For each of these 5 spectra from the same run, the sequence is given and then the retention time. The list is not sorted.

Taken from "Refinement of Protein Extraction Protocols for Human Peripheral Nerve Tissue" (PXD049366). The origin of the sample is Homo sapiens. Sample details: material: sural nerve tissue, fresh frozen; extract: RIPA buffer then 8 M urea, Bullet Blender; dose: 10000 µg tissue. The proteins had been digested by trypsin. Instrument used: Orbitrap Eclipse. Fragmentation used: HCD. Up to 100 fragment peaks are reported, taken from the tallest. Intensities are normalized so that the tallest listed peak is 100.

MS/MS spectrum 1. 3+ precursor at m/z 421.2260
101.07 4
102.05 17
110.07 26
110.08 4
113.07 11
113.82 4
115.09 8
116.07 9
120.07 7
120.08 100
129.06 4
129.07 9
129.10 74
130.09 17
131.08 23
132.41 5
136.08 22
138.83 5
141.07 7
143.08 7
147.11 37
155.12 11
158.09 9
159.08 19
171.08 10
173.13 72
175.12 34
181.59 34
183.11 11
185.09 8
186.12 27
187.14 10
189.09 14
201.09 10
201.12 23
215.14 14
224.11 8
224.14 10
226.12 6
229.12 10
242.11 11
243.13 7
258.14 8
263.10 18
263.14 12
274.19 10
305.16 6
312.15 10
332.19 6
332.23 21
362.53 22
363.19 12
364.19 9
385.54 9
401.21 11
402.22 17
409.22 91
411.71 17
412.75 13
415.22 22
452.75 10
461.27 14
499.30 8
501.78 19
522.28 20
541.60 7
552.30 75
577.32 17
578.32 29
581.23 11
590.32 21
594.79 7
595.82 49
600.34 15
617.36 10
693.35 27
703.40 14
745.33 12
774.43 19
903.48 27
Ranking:
  ASTVEALEEGKK: almost certain, 99%
Peak identities: 102.05 is immonium E; 129.10 is y1-H2O; 130.09 is y1-NH3; 131.08 is a2; 141.07 is b2-H2O; 147.11 is y1; 159.08 is b2; 242.11 is b3-H2O; 332.23 is y3; 415.22 is parent-H2O+++; 461.27 is y4; 501.78 is y9++; 552.30 is y10++; 590.32 is y5; 595.82 is y11++; 703.40 is y6; 774.43 is y7; 903.48 is y8
tR = 34.6 min

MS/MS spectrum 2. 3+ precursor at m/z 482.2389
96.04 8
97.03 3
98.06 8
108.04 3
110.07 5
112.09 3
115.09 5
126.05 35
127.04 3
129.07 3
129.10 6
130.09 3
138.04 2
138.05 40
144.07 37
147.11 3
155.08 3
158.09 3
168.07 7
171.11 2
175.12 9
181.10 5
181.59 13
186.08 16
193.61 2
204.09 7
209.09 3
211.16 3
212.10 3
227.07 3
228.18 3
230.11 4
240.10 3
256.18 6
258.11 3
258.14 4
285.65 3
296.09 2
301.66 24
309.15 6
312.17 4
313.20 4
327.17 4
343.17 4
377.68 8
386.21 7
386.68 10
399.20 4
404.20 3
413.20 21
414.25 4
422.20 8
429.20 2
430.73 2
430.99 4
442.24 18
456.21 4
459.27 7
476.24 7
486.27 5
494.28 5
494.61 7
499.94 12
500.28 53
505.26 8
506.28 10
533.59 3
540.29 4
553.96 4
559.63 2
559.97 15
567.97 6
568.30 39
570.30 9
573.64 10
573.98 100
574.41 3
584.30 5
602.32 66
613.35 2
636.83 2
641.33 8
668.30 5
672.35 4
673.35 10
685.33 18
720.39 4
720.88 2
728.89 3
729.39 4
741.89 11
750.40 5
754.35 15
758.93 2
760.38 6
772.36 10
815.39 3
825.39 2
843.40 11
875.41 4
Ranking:
  RVGEQDSAPTQEK: almost certain, 99%
Peak identities: 112.09 is immonium R-NH3; 129.10 is y1-H2O; 130.09 is y1-NH3; 147.11 is y1; 228.18 is a2; 256.18 is b2; 258.14 is y2-H2O; 285.65 is b5++; 301.66 is y5++; 309.15 is int PTQ-H2O; 313.20 is b3; 327.17 is int PTQ; 343.17 is b6++; 377.68 is b7-H2O++; 386.21 is y3-H2O; 386.68 is b7++; 413.20 is b8-H2O++; 414.25 is a4; 422.20 is b8++; 429.20 is y8-H2O++; 442.24 is b4; 456.21 is int PTQE; 476.24 is parent-H2O+++; 505.26 is y4; 570.30 is b5; 584.30 is y5-H2O; 602.32 is y5; 668.30 is b6-NH3; 673.35 is y6; 685.33 is b6; 754.35 is b7-H2O; 760.38 is y7; 772.36 is b7; 825.39 is b8-H2O; 843.40 is b8; 875.41 is y8
tR = 18.7 min

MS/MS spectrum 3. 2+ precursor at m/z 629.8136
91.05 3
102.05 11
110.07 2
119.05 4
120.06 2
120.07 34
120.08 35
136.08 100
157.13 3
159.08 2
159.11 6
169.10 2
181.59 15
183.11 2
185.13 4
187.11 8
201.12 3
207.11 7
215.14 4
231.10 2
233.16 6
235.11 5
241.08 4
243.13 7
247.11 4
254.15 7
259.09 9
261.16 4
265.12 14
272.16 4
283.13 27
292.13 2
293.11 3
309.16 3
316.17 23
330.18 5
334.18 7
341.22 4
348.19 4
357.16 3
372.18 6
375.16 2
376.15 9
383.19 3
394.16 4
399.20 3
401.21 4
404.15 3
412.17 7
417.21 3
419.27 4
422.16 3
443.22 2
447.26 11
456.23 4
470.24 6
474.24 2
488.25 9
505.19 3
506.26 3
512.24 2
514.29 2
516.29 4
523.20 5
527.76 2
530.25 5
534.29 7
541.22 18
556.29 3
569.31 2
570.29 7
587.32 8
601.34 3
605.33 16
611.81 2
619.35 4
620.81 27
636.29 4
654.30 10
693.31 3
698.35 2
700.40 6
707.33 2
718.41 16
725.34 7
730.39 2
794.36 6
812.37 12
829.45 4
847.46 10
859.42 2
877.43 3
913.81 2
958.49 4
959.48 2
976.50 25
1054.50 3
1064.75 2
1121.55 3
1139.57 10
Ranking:
  VSFLSALEEYT: almost certain, 99%
Peak identities: 102.05 is y1-H2O; 120.07 is y1; 120.08 is immonium F; 136.08 is immonium Y; 157.13 is int AL-CO; 159.08 is int SA; 159.11 is a2; 169.10 is b2-H2O; 183.11 is int LS-H2O; 185.13 is int AL; 187.11 is b2; 201.12 is int LS; 207.11 is int SF-CO; 215.14 is int LE-CO; 231.10 is int EE-CO; 233.16 is int FL-CO; 235.11 is int SF; 241.08 is int EE-H2O; 243.13 is int LE; 254.15 is int LSA-H2O; 259.09 is int EE; 261.16 is int FL; 265.12 is y2-H2O; 272.16 is int LSA; 283.13 is y2; 293.11 is int EY; 316.17 is b3-H2O; 330.18 is int SFL-H2O; 334.18 is b3; 348.19 is int SFL; 372.18 is int LEE; 394.16 is y3-H2O; 404.15 is int EEY-H2O; 412.17 is y3; 419.27 is a4; 422.16 is int EEY; 443.22 is int ALEE; 447.26 is b4; 516.29 is b5-H2O; 523.20 is y4-H2O; 534.29 is b5; 541.22 is y4; 587.32 is b6-H2O; 605.33 is b6; 620.81 is parent-H2O++; 636.29 is y5-H2O; 654.30 is y5; 700.40 is b7-H2O; 707.33 is y6-H2O; 718.41 is b7; 725.34 is y6; 794.36 is y7-H2O; 812.37 is y7; 829.45 is b8-H2O; 847.46 is b8; 958.49 is b9-H2O; 976.50 is b9; 1054.50 is y9-H2O; 1121.55 is b10-H2O; 1139.57 is b10
tR = 125.7 min

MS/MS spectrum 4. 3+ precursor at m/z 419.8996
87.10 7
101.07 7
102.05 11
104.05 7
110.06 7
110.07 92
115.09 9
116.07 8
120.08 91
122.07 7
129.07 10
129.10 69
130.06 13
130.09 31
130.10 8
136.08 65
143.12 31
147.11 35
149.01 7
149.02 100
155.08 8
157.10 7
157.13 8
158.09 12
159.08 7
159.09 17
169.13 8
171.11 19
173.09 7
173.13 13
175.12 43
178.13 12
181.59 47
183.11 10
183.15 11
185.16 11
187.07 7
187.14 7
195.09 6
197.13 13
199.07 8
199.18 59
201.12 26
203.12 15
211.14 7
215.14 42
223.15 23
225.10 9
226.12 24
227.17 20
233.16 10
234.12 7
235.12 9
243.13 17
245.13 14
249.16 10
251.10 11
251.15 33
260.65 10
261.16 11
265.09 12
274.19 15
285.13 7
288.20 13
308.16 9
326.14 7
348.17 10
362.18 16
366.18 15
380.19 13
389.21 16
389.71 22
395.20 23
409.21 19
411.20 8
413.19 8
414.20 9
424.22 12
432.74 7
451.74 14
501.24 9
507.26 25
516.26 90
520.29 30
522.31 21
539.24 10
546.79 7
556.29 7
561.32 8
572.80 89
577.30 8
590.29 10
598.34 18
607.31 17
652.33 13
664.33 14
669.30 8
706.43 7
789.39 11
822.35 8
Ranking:
  LLELHLDYNK: almost certain, 99%
Peak identities: 102.05 is immonium E; 110.07 is immonium H; 129.10 is y1-H2O; 130.09 is y1-NH3; 136.08 is immonium Y; 147.11 is y1; 199.18 is a2; 227.17 is b2; 261.16 is y2; 362.18 is int ELH-H2O; 366.18 is int HLD; 380.19 is int ELH; 395.20 is y6++; 424.22 is y3; 451.74 is y7++; 507.26 is y8-H2O++; 516.26 is y8++; 539.24 is y4; 556.29 is b9++; 572.80 is y9++; 652.33 is y5; 789.39 is y6
tR = 76.4 min

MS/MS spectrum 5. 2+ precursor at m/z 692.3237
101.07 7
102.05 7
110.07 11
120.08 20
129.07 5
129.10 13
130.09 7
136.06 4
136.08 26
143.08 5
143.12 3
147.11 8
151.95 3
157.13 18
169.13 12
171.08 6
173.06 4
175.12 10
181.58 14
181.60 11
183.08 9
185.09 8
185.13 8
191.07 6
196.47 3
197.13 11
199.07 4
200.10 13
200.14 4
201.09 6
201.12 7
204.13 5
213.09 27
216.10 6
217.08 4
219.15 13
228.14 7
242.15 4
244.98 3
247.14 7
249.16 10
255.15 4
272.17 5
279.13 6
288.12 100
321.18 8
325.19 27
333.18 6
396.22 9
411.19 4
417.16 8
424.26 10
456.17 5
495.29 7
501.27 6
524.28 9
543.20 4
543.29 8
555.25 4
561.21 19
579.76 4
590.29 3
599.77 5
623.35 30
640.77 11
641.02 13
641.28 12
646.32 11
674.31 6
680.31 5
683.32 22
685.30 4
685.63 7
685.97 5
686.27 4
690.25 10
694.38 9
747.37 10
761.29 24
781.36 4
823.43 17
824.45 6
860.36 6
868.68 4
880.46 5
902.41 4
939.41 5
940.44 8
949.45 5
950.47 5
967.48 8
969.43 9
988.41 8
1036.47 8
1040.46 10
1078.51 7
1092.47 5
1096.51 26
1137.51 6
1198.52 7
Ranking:
  AQPVQVAEGSEPDG: almost certain, 99%
Peak identities: 101.07 is immonium Q; 102.05 is immonium E; 173.06 is y2-H2O; 183.08 is b2-NH3; 191.07 is y2; 200.10 is b2; 288.12 is y3; 325.19 is int QPV; 396.22 is b4; 417.16 is y4; 424.26 is int PVQV; 495.29 is int PVQVA; 524.28 is b5; 543.20 is y6-H2O; 561.21 is y6; 623.35 is b6; 683.32 is parent-H2O++; 690.25 is y7; 694.38 is b7; 761.29 is y8; 823.43 is b8; 860.36 is y9; 880.46 is b9; 950.47 is b10-NH3; 967.48 is b10; 988.41 is y10; 1078.51 is b11-H2O; 1096.51 is b11
tR = 55.1 min